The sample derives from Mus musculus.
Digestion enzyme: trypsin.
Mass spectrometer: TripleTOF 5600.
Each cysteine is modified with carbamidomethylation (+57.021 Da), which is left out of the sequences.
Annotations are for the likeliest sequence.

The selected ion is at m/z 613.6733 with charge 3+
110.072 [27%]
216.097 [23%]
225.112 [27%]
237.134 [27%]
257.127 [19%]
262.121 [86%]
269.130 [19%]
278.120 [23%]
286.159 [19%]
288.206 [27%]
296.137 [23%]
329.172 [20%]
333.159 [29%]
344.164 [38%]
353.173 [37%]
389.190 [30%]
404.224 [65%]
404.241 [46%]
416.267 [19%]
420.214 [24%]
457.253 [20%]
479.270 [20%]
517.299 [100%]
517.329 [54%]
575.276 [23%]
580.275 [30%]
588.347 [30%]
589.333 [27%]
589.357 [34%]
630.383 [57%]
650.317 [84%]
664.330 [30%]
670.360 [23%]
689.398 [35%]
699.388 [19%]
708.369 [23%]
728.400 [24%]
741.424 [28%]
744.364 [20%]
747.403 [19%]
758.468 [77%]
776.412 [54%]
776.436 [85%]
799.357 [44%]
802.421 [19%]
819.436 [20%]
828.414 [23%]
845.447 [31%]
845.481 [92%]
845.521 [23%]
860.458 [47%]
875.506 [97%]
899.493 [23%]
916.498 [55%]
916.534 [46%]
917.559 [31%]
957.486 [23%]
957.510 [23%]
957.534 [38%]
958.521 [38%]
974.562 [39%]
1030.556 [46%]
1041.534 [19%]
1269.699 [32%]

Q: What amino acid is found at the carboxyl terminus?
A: Arginine (R)

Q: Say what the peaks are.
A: 110.072 Imm-H, 286.159 y5-NH3^2, 288.206 y2, 296.137 int. ASH, 416.267 y3, 457.253 b4, 479.270 y9-NH3^2, 517.299 y4, 588.347 y5, 689.398 y6, 728.400 b7, 747.403 y14-NH3^2, 776.412 b15^2, 776.436 y7, 875.506 y8, 957.534 y9-NH3, 974.562 y9, 1269.699 y12

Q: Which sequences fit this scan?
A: LSQQIASHVVSTATQLR - 0.99